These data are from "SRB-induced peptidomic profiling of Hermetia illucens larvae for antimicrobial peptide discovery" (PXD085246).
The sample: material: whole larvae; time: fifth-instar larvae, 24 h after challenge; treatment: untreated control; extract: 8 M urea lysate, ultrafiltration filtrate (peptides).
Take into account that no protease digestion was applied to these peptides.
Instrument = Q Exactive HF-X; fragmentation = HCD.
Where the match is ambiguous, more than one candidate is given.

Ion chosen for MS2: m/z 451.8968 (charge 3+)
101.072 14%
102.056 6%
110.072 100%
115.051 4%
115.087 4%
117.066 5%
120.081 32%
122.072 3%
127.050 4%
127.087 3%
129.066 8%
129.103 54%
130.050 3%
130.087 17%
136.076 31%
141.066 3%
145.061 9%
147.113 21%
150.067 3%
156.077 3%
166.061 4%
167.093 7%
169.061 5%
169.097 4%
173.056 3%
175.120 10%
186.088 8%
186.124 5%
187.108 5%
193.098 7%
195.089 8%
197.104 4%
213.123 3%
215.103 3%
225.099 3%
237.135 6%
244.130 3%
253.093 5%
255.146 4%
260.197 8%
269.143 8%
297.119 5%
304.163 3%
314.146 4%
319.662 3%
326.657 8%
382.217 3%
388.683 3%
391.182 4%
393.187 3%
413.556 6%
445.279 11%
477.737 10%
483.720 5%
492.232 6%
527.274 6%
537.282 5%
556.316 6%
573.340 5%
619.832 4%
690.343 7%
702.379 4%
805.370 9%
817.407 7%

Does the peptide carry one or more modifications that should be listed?
No, none to report.

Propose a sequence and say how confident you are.
DGKVHDEQGQLK (99%)

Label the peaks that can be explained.
101.072 imm Q; 102.056 imm E; 110.072 imm H; 129.103 y1-18; 130.087 y1-17; 145.061 a2; 147.113 y1; 173.056 b2; 186.088 internal-QG; 186.124 internal-GK; 225.099 internal-HD-28; 237.135 internal-VH; 253.093 internal-HD; 260.197 y2; 269.143 b5^2; 314.146 internal-QGQ; 326.657 b6^2; 391.182 b7^2; 413.556 y11^3; 445.279 y4; 477.737 y8^2; 483.720 b9^2; 527.274 y9^2; 537.282 b5; 556.316 y5-17; 573.340 y5; 619.832 y11^2; 702.379 y6; 817.407 y7